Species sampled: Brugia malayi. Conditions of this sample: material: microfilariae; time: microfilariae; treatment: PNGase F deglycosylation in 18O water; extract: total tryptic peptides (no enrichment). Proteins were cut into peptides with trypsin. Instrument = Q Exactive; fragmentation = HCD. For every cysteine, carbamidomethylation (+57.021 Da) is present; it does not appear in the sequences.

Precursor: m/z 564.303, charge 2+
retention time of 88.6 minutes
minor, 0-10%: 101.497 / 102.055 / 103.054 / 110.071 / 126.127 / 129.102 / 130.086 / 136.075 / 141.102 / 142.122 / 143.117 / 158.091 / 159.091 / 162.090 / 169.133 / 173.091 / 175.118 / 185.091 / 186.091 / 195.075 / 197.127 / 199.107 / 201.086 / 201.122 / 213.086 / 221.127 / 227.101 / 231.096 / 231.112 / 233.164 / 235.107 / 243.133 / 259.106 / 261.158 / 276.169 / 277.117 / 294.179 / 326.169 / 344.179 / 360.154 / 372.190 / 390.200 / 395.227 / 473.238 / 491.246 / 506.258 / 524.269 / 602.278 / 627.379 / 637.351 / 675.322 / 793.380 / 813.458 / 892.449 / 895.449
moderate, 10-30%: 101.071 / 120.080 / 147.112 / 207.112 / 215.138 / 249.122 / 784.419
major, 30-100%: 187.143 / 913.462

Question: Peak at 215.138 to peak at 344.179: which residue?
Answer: The distance between the peaks is 129.041, which fits the residue mass of glutamate (E), 129.043.

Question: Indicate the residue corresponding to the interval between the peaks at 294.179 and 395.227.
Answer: The gap is 101.048, which matches threonine (T), residue mass 101.048.

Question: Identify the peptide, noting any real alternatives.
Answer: TLEFLETFK
Assignment confidence: almost certain, 99%
Other candidates: none

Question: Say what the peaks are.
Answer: 147.112 y1; 294.179 y2; 395.227 y3; 524.269 y4; 637.351 y5; 784.419 y6; 913.462 y7; 215.138 b2; 344.179 b3; 491.246 b4; 129.102 y1-18; 130.086 y1-17; 276.169 y2-18; 506.258 y4-18; 895.449 y7-18; 197.127 b2-18; 326.169 b3-18; 473.238 b4-18; 187.143 a2; 213.086 int. ET-18; 221.127 int. TF-28; 231.096 int. ET; 231.112 int. TF-18; 233.164 int. FL-28; 243.133 int. LE; 249.122 int. TF; 259.106 int. EF-18; 261.158 int. FL; 277.117 int. EF; 372.190 int. LEF-18; 390.200 int. LEF; 102.055 imm. E; 120.080 imm. F